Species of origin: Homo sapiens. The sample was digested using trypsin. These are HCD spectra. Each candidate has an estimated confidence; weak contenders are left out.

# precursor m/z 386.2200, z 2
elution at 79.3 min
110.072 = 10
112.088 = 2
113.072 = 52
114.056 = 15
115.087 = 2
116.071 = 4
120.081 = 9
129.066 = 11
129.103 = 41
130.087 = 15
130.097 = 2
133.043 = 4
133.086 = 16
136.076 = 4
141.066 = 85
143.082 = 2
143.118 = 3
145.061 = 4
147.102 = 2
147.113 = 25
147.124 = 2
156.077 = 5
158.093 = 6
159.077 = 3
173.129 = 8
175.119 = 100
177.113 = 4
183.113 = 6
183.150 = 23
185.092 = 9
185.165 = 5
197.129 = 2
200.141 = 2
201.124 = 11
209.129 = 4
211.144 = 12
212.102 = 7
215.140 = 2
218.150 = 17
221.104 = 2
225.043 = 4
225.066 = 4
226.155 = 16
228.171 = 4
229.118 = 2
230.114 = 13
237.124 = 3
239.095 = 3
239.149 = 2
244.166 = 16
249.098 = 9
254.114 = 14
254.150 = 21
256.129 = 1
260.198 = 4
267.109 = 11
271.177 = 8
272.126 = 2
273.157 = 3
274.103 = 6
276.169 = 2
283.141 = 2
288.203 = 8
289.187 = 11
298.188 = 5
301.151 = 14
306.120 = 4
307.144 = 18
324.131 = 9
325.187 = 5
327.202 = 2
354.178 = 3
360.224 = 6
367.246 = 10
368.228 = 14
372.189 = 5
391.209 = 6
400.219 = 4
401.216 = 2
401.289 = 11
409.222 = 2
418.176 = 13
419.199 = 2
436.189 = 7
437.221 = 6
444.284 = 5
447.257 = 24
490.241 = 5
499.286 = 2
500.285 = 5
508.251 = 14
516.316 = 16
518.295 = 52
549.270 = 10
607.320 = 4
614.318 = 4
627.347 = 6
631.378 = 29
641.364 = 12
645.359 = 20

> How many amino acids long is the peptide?
8 amino acid residues.

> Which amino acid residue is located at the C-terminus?
Lysine, symbol K.

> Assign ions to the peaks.
147.113 [y1 +K] | 218.150 [y2 +A] | 289.187 [y3 +A] | 360.224 [y4 +A] | 447.257 [y5 +S] | 518.295 [y6 +A] | 631.378 [y7 +L] | 141.066 [b1 +[Carbamyl]-P] | 254.150 [b2 +L] | 325.187 [b3 +A] | 129.103 [y1-H2O] | 130.087 [y1-NH3] | 200.141 [y2-H2O] | 201.124 [y2-NH3] | 271.177 [y3-H2O] | 500.285 [y6-H2O] | 607.320 [b7-H2O] | 113.072 [a1] | 226.155 [a2] | 212.102 [int. ASA-H2O] | 230.114 [int. ASA] | 301.151 [int. ASAA]

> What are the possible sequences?
[Carbamyl]-PLASAAAK
Confidence: fairly confident
Competing matches: none

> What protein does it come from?
Transportin-3 (TNPO3, Q9Y5L0), residues 514 to 521.

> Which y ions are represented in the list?
y1, y2, y3, y4, y5, y6 and y7.

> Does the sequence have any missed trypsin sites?
None present.